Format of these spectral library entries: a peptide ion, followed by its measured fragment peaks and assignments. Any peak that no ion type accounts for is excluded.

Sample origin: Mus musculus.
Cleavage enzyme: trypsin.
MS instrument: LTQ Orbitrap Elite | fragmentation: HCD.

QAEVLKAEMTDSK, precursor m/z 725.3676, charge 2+
129.102	540	y1-H2O
130.086	110	y1-NH3
147.113	241	y1
172.108	192	a2
182.092	171	b2-H2O
183.076	146	b2-NH3
185.165	57	int. VL-CO
200.103	310	b2
201.088	69	int. AE
201.123	40	int. EV-CO
213.159	43	int. VL
216.134	139	y2-H2O
229.118	73	int. EV
234.145	839	y2
242.186	113	int. LK
300.154	62	int. AEV
311.135	190	b3-H2O
312.118	237	b3-NH3
329.145	450	b3
349.171	133	y3
400.219	37	a4
410.203	215	b4-H2O
411.187	338	b4-NH3
428.214	156	b4
450.217	173	y4
455.222	49	y8^2
460.223	35	int. KAEM
511.766	35	y9^2
523.284	94	b5-H2O
524.271	97	b5-NH3
581.258	189	y5
625.817	70	y11^2
661.334	89	y12^2
692.296	42	y6-H2O
710.300	174	y6
716.360	585	precursor-H2O^2
716.856	999	precursor-NH3^2
723.409	85	b7-NH3
740.430	33	b7
763.329	93	y7-H2O
781.338	558	y7
891.427	55	y8-H2O
909.432	489	y8
1022.519	429	y9
1121.585	167	y10
1198.565	69	b11-H2O
1199.569	116	b11-NH3
1216.585	59	b11
1232.616	36	y11-H2O
1250.626	188	y11
1321.667	50	y12
Estimated confidence: high

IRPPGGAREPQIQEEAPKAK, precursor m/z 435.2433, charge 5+
129.102	681	y1-H2O
130.086	86	y1-NH3
147.112	139	y1
175.119	117	b3-H2O^2
218.150	211	y2
222.152	110	y4^2
253.165	631	b2-NH3
257.670	89	y5^2
261.162	77	b5^2
270.192	421	b2
297.192	110	int. APK
313.186	105	y6-H2O^2
346.245	86	y3
350.214	69	b3-NH3
367.244	416	b3
377.708	143	y7-H2O^2
383.206	68	int. REP
441.737	271	y8-H2O^2
442.232	352	y8-NH3^2
443.296	799	y4
467.763	313	b9^2
468.264	328	b9^2 M+1
514.336	300	y5
516.288	205	b10^2
571.806	97	b11-NH3^2
580.320	999	b11^2
625.369	85	y6-H2O
628.350	66	b12-NH3^2
636.862	172	b12^2
643.376	220	y6
700.886	78	b13^2
754.404	112	y7-H2O
765.406	86	b14^2
772.418	379	y7
883.451	141	y8-NH3
900.475	117	y8
Estimated confidence: high

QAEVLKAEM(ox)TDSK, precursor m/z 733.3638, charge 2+
129.102	751	y1-H2O
130.085	113	y1-NH3
147.112	230	y1
172.108	236	a2
182.092	195	b2-H2O
183.077	138	b2-NH3
200.103	328	b2
216.133	126	y2-H2O
234.145	981	y2
311.135	197	b3-H2O
312.118	324	b3-NH3
329.145	590	b3
349.171	123	y3
410.202	263	b4-H2O
411.187	429	b4-NH3
428.212	241	b4
524.275	110	b5-NH3
533.256	109	y5-CH4SO
597.255	124	y5
633.817	133	y11^2
662.302	109	y6-CH4SO
669.328	138	y12^2
701.366	300	precursor-CH4SO^2
724.359	586	precursor-H2O^2
724.853	999	precursor-NH3^2
797.331	480	y7
861.428	346	y8-CH4SO
925.428	478	y8
974.512	239	y9-CH4SO
1038.511	404	y9
1137.580	126	y10
1266.616	137	y11
Estimated confidence: high